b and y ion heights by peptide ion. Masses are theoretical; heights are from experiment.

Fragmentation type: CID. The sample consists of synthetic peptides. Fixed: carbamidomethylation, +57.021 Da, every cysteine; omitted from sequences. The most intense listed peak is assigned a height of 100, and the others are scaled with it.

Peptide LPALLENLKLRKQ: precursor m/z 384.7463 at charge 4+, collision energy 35
211.144 2 b2
300.531 2 y7 3+
395.265 2 b4
418.935 3 y10 3+
442.614 18 y11 3+
450.293 5 y7 2+
474.965 100 y12 3+
508.349 1 b5
514.814 5 y8 2+
571.356 8 y9 2+
627.898 3 y10 2+
663.417 2 y11 2+

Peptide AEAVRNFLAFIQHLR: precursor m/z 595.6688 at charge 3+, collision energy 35
175.119 4 y1
201.087 6 b2
272.124 2 b3
288.203 14 y2
333.706 10 y5 2+
394.706 6 b7 2+
407.240 45 y6 2+
425.262 47 y3
442.759 35 y7 2+
451.248 8 b8 2+
486.767 14 b9 2+
499.301 8 y8 2+
527.294 4 b5
553.320 100 y4
560.301 27 b10 2+
572.835 6 y9 2+
616.843 4 b11 2+
629.856 4 y10 2+
641.337 4 b6
666.405 59 y5
707.907 6 y11 2+
749.402 27 b13 2+
757.441 10 y12 2+
788.405 27 b7
792.960 63 y13 2+
805.944 33 b14 2+
813.473 59 y6
857.481 2 y14 2+
884.510 67 y7
901.489 24 b8
972.526 55 b9
997.594 4 y8
1119.595 29 b10
1232.679 4 b11
1360.737 4 b12

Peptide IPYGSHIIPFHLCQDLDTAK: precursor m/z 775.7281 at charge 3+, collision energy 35
319.198 29 y3
374.207 5 b3
395.701 3 y7 2+
434.225 8 y4
475.716 3 y8 2+
489.774 3 b9 2+
518.261 5 b5
532.258 8 y9 2+
547.309 26 y5
563.308 16 b10 2+
600.788 32 y10 2+
631.838 55 b11 2+
655.320 21 b6
662.336 13 y6
674.322 13 y11 2+
688.380 26 b12 2+
722.848 100 y12 2+
768.404 24 b7
779.390 5 y13 2+
790.394 11 y7
832.424 8 b14 2+
835.932 21 y14 2+
881.488 50 b8
889.938 29 b15 2+
904.462 29 y15 2+
946.480 8 b16 2+
947.978 16 y16 2+
950.425 58 y8
976.488 47 y17 2+
978.541 5 b9
1003.993 50 b17 2+
1054.517 11 b18 2+
1058.020 58 y18 2+
1063.509 42 y9
1090.036 13 b19 2+
1106.546 16 y19 2+
1125.609 16 b10
1200.568 5 y10
1262.668 5 b11
1444.689 11 y12

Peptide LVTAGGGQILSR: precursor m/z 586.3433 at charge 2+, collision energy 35
175.119 1 y1
213.160 13 b2
262.151 18 y2
314.207 10 b3
375.235 14 y3
385.245 8 b4
394.225 4 y8 2+
429.743 3 y9 2+
442.266 8 b5
480.267 100 y10 2+
488.319 9 y4
499.287 5 b6
529.801 5 y11 2+
556.309 3 b7
616.378 5 y5
673.399 13 y6
684.367 5 b8
730.421 30 y7
787.442 80 y8
797.452 9 b9
858.479 25 y9
910.536 16 b10
959.527 58 y10
997.568 4 b11

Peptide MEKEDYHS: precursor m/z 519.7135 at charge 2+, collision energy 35
243.109 9 y2
261.090 20 b2
325.624 1 y5 2+
389.185 33 b3
398.663 3 b6 2+
406.172 67 y3
454.193 12 y7 2+
467.192 100 b7 2+
633.255 68 b5
650.242 21 y5
778.337 41 y6
796.318 7 b6
907.379 8 y7
933.377 3 b7